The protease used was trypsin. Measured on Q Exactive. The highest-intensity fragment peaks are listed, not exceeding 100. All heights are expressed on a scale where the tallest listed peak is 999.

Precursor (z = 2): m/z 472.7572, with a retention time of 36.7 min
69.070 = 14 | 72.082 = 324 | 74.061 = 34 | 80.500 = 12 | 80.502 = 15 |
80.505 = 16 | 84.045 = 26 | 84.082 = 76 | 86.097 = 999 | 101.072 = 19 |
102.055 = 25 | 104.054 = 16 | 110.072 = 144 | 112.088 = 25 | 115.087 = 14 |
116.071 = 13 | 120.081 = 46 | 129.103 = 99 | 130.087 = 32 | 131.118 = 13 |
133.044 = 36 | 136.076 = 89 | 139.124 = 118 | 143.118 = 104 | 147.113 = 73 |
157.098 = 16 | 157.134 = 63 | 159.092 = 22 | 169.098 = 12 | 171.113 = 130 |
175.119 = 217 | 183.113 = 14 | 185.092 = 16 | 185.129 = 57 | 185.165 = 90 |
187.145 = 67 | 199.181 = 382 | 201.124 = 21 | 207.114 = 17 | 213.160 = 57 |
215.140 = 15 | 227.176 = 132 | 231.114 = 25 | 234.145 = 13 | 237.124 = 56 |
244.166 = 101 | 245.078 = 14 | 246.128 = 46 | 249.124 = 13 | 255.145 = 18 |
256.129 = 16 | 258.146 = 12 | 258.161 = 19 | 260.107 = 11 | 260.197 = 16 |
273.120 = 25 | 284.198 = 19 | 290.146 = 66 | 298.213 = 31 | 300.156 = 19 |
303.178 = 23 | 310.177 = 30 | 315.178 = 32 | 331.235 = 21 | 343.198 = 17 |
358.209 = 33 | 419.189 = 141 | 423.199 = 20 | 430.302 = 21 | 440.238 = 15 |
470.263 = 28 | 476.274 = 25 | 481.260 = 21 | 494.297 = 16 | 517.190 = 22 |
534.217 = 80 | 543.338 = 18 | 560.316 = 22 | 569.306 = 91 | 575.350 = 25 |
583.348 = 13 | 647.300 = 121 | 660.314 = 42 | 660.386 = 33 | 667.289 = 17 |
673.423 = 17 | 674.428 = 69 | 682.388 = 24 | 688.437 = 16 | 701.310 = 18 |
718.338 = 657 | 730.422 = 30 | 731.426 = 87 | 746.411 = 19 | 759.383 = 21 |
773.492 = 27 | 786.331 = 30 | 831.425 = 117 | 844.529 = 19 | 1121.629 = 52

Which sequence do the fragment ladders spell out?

Given a precursor m/z of 472.7572 and a charge of 2+, the neutral mass equals 943.500 Da.

y series, reading in from the C-terminus, initial value water plus a proton (19.018):
y1 175.119: +156.101 = R
y2 290.146: +115.027 = D
y3 419.189: +129.043 = E
y4 534.217: +115.028 = D
y5 647.300: +113.083 = L/I
y6 718.338: +71.038 = A
y7 831.425: +113.087 = L/I
Gap between the last y ion and the whole peptide (MH+): 113.08 = L/I

b series, N-terminal residue first, counted from a proton (1.007):
b2 227.176: +226.169 = possibly L/I + L/I
b3 298.213: +71.037 = A

With a calculated mass of 943.497 Da, IIALDEDR is the matched peptide. These steps cannot tell L from I.

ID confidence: 99%
Marked peaks:
175.119 y1+
290.146 y2+
419.189 y3+
534.217 y4+
647.300 y5+
718.338 y6+
831.425 y7+
227.176 b2+
298.213 b3+
273.120 y2-NH3+
517.190 y4-NH3+
701.310 y6-NH3+
199.181 a2+
157.134 int IA-CO
185.129 int IA
245.078 int DE
300.156 int ALD
84.045 Imm-E-H2O
86.097 Imm-L/I
102.055 Imm-E
112.088 Imm-R-NH3
Probable second peptide in the scan: LSRPDIHLGLC[Carbamidomethyl]GEHGAR, charge 4, m/z 472.74; its peaks: b2+ 201.124, y3+ 303.178, y4+ 440.238, b5+ 569.306, b6+ 682.388, y7+ 786.331